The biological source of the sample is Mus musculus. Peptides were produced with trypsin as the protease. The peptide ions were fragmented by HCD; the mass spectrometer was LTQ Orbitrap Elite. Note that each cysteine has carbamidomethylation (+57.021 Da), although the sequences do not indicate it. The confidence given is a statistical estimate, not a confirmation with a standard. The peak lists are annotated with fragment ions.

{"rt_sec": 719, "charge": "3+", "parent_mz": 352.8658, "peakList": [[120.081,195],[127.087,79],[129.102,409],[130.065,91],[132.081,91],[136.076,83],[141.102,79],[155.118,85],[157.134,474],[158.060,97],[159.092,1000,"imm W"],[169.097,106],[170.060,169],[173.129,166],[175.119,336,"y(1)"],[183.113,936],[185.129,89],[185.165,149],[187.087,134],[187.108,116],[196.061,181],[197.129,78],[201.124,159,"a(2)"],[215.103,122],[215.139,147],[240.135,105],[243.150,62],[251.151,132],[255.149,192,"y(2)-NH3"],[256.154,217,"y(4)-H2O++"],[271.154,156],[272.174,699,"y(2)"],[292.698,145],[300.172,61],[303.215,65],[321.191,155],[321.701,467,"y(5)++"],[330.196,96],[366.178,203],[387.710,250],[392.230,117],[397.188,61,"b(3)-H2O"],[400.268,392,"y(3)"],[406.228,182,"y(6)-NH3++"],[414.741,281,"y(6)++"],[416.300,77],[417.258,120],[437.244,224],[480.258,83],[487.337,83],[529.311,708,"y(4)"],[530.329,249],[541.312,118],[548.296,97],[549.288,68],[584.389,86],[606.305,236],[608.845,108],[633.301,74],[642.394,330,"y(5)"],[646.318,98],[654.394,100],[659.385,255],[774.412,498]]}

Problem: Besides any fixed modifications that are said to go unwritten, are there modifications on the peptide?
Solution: No, none to report.

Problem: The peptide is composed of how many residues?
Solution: 8 residues.

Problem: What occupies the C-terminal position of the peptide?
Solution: The residue is arginine (R).

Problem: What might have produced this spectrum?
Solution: EVWLEKPR
Match confidence: 99%